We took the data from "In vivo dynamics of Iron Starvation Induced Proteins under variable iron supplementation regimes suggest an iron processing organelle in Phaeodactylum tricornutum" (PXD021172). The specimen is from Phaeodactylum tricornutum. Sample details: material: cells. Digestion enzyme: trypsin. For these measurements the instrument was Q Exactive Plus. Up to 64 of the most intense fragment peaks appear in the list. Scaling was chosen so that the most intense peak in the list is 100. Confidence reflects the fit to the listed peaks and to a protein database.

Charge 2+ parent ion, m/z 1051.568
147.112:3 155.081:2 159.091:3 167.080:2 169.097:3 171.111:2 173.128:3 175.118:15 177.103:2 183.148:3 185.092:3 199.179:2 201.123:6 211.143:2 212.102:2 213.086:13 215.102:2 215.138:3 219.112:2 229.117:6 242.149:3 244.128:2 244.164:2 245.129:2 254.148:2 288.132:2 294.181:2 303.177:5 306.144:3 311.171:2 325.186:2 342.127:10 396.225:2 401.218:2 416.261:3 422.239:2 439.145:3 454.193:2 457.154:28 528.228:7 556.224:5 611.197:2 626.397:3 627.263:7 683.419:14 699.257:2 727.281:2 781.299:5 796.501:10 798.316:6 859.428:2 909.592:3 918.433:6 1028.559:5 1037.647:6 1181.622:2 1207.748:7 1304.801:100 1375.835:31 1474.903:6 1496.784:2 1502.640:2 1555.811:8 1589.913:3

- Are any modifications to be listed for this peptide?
  No, none to report.

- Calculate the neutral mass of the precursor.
  2101.121 Da = 2 × (m/z − 1.00728).

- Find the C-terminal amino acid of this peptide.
  Arginine, symbol R.

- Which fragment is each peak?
  m/z 1304.801: y12+
m/z 1375.835: y13+
m/z 457.154: int. PDED
m/z 175.118: y1+
m/z 683.419: y6+
m/z 213.086: int. PD
m/z 342.127: int. PDE
m/z 796.501: y7+
m/z 627.263: int. PDEDVA
m/z 1207.748: y11+
m/z 1474.903: y14+
m/z 1037.647: y9+
m/z 798.316: b8+
m/z 781.299: b8-NH3+
m/z 303.177: y2+
m/z 556.224: int. PDEDV
m/z 183.148: int. PI-CO
m/z 909.592: y8+
m/z 242.149: int. LQ
m/z 416.261: y3+
m/z 185.092: int. PD-CO
m/z 626.397: y5+
m/z 169.097: int. AP
m/z 212.102: int. NP
m/z 727.281: b7+
m/z 171.111: int. VA
m/z 396.225: int. PGLQ
m/z 155.081: int. PG
m/z 325.186: int. VAPG
m/z 611.197: b6-NH3+
m/z 211.143: int. PI
m/z 215.102: int. DV

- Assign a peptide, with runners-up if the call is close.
  GNPDEDVAPGLQILGPILQR, 0.99